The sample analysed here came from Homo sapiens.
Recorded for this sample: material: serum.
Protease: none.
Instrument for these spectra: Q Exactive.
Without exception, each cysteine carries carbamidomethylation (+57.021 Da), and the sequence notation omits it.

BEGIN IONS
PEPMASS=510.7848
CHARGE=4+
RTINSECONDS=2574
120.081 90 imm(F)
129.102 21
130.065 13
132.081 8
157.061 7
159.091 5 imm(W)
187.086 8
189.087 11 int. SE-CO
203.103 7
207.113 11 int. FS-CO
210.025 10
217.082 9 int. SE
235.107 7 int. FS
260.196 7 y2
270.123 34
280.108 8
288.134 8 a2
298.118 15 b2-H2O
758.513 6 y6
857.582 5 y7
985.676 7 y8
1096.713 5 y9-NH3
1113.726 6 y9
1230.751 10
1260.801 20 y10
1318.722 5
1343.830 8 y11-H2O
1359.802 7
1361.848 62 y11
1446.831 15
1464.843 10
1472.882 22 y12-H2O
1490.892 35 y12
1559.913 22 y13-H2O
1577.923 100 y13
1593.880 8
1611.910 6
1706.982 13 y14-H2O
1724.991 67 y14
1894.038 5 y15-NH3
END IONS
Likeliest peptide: EWFSETFQKVKEKLKI [0.99]
Mods: none | Calculated monoisotopic mass: 2039.1092 Da | Precursor mass error: +0.5 ppm | Bonds covered: 10 of 15 | Neutral mass: 2039.110 Da | Order taken from the database: E1-W2, K11-L14, K15-I16